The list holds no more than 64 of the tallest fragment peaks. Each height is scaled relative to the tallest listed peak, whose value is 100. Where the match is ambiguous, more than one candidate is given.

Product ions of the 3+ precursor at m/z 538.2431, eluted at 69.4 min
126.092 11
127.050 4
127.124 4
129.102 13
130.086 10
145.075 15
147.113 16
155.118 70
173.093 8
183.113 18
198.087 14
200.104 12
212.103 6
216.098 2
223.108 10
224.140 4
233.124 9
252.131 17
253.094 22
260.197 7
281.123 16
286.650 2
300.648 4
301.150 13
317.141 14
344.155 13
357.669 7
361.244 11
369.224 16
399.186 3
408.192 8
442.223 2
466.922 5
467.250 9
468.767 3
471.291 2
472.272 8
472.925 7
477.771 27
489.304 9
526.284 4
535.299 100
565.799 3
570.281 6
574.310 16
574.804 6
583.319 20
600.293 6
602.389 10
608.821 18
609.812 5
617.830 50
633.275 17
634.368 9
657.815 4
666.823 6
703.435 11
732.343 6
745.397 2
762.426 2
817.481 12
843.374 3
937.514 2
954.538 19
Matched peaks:
y1: 147.113
y2: 260.197
y3: 361.244
y4: 489.304
y5: 602.389
y6: 703.435
y7: 817.481
y8: 954.538
y8++: 477.771
y10++: 583.319
y11++: 666.823
y1-H2O: 129.102
y1-NH3: 130.086
y4-H2O: 471.291
y4-NH3: 472.272
y8-NH3: 937.514
y8-H2O++: 468.767
y9-NH3++: 526.284
y10-H2O++: 574.310
y10-NH3++: 574.804
y11-H3PO4++: 617.830
y11-H2O++: 657.815
b2-H3PO4: 183.113
a2: 253.094
Proposed sequence: S[+79.9663]LS[+79.9663]PNHNTLQTLK
Assignment confidence: 99%
Elemental formula: C62H107N19O27P2
Error: +1.0 ppm
Matched intensity: 39%
Cleavages seen: 10 of 12
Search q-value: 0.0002
Source protein: E3 ubiquitin-protein ligase MYCBP2 (MYCBP2, O75592)
Location: 2787-2799
Protein's organism: Homo sapiens
Neutral mass: 1611.707 Da

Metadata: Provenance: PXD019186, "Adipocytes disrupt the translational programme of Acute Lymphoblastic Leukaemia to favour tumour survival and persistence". Sample organism: Homo sapiens. Conditions of this sample: strain: Nalm-6; material: leukaemia cells isolated from co-culture; health: acute lymphoblastic leukaemia; medium: RPMI 1640 with 10% FBS; extract: phosphopeptides (TiO2 enrichment). Enzymatic digestion was performed using trypsin. Mass spectrometer: Q Exactive.